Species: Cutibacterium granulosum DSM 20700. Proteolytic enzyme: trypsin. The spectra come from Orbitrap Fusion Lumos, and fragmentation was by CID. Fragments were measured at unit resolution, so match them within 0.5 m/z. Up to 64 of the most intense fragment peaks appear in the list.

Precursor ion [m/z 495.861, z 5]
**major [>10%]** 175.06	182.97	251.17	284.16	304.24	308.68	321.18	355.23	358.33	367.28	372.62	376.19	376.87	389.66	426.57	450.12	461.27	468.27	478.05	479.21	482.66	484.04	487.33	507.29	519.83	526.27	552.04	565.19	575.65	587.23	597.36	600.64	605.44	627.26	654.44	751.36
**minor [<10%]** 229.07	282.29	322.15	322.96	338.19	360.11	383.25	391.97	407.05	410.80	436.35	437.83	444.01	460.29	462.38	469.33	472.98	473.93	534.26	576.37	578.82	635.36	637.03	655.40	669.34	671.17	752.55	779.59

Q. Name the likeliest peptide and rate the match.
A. GRPPVHVVYGHPMEPAPGEIAHK
Confidence: very high

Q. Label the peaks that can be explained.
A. y2 at 284.16; y3 at 355.23; y4 at 468.27; y5 at 597.36; y6 at 654.44; y7 at 751.36; y7++ at 376.19; y9++ at 460.29; b5 at 507.29; b14+++ at 519.83; b16+++ at 575.65; y3-NH3 at 338.19; y4 isotope at 469.33; y6 isotope at 655.40; y7 isotope at 752.55

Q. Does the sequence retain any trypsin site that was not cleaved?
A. No missed sites.